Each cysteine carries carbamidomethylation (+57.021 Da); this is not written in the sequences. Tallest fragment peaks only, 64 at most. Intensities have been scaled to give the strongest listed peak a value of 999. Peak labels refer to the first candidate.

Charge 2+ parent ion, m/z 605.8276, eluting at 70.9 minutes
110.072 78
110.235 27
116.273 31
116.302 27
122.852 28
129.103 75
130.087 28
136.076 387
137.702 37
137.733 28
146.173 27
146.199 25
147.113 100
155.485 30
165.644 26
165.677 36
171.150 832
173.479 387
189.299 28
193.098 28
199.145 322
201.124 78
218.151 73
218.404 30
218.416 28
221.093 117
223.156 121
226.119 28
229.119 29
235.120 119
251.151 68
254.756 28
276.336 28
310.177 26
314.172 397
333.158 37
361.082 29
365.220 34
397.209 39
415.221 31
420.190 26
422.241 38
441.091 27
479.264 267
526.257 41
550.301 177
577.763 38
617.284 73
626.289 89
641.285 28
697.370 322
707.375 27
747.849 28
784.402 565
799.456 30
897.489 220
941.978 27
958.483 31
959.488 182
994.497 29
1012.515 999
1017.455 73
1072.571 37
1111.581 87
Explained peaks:
mz,ion
129.103,y(1)-H2O
130.087,y(1)-NH3
147.113,y(1)
171.150,a(2)
199.145,b(2)
201.124,y(2)-NH3
218.151,y(2)
229.119,int(DL)
314.172,b(3)
333.158,int(FAGG)
365.220,y(3)
415.221,int(VDLS)
422.241,y(4)
479.264,y(5)
550.301,y(6)
697.370,y(7)
784.402,y(8)
897.489,y(9)
994.497,y(10)-H2O
1012.515,y(10)
1111.581,y(11)
Proposed peptides:
* VVDLSFAGGFAK (prob. 0.99)
Modified residues: none
Elemental formula: C57H87N13O16
Precursor error: +1.1 ppm
Matched intensity: 64%
Bond coverage: 11 of 11
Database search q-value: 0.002
Measured neutral mass: 1209.641 Da

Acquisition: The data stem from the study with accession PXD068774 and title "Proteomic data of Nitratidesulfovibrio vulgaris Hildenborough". Sample source (organism): Nitratidesulfovibrio vulgaris str. Hildenborough. Sample conditions: strain: Hildenborough DSM 644; material: whole cell pellet; treatment: no sulfamethoxazole; dose: 0 µM; medium: hydrogen, acetate, sulfate; time: day 31, late stationary phase; extract: tryptic digest of crude extract. The peptides result from digestion with trypsin. Instrument: Orbitrap Fusion, HCD.